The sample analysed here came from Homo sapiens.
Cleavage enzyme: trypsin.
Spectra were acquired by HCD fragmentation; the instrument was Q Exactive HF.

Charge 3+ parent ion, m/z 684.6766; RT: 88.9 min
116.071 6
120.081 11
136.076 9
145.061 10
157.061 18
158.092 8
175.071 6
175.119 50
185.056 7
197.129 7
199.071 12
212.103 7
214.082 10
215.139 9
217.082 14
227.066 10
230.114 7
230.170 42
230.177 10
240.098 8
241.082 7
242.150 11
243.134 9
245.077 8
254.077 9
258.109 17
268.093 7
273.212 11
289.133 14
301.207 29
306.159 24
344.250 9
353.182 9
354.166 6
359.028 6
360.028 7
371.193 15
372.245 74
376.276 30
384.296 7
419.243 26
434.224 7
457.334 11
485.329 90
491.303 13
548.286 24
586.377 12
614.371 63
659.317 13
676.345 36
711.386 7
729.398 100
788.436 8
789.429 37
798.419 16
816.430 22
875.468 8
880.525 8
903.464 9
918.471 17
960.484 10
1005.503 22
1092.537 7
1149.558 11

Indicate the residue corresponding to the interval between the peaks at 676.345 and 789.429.
A gap of 113.084 fits leucine or isoleucine (L/I), residue mass 113.084.

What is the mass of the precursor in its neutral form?
2051.008 Da; that is (m/z − 1.00728) times 3.

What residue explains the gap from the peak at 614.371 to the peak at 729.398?
Between the peaks lies a gap of 115.027, matching aspartate (D), for which the residue mass is 115.027.

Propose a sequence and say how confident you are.
#1 [+229.1629]-AALEDSSGSSELQEIMR (high, 99%)

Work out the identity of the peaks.
int. SG at 145.061; int. SS-18 at 157.061; y1-17 at 158.092; int. SS at 175.071; y1 at 175.119; int. SE-18 at 199.071; int. LE-28 at 215.139; int. SE at 217.082; int. ED-18 at 227.066; int. QE-28 at 230.114; whole tag at 230.170; int. QE-18 at 240.098; int. LQ at 242.150; int. LE at 243.134; int. ED at 245.077; int. QE at 258.109; a1 at 273.212; y2-17 at 289.133; b1 at 301.207; y2 at 306.159; a2 at 344.250; int. ELQ-18 at 353.182; int. ELQ at 371.193; b2 at 372.245; y3 at 419.243; a3 at 457.334; b3 at 485.329; y4 at 548.286; a4 at 586.377; b4 at 614.371; y5-17 at 659.317; y5 at 676.345; b5-18 at 711.386; b5 at 729.398; a6 at 788.436; y6 at 789.429; b6-18 at 798.419; b6 at 816.430; a7 at 875.468; b7 at 903.464; y7 at 918.471; b8 at 960.484; y8 at 1005.503; y9 at 1092.537; y10 at 1149.558

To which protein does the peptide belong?
Epidermal growth factor receptor kinase substrate 8 (EPS8, Q12929), residues 782 to 798.